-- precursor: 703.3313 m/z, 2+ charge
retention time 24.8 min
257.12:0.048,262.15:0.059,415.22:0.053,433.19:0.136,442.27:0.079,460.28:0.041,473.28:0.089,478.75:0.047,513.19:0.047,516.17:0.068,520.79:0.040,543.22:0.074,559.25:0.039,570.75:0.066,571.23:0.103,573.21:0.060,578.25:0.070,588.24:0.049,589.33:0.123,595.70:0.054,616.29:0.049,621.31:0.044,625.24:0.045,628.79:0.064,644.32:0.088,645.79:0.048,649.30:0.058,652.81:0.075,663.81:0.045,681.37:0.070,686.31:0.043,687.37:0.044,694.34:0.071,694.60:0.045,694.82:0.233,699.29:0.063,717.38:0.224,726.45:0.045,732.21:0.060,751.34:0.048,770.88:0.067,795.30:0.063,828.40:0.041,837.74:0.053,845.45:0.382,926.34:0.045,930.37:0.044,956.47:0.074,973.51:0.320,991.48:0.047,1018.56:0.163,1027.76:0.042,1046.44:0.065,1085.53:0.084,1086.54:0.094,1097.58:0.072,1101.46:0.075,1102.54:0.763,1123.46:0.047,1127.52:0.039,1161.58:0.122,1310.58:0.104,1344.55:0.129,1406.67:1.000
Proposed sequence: TW[Oxidation]EQQQEVVSR (90%)
Elemental formula: C59H92N18O22 | Precursor mass error: -10.9 ppm | Explained intensity: 43% | Bonds covered: 8 of 10 | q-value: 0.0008 | Protein match: Drebrin-like protein (DBNL, Q9UJU6) | Protein positions: 236-246 | Order not fixed by the main ion series: S10-R11
Peaks accounted for:
ion	m/z
y2+	262.15
y4+	460.28
y5+	589.33
y6+	717.38
y7+	845.45
y8+	973.51
y9+	1102.54
y10++	652.81
y4-H2O+	442.27
y7-NH3+	828.40
y8-NH3+	956.47
y8-NH3++	478.75
y9-NH3+	1085.53
b4-H2O+	543.22
b9-NH3+	1127.52
parent-H2O++	694.34
parent-NH3++	694.82
int. W[Oxidation]EQQ	588.24
y9-NH3+ M+1	1086.54

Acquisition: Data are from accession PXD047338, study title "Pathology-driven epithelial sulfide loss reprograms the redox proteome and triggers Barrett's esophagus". Biological source: Homo sapiens. The sample: material: esophageal biopsy. Proteins were proteolysed with trypsin. MS instrument: timsTOF Pro 2.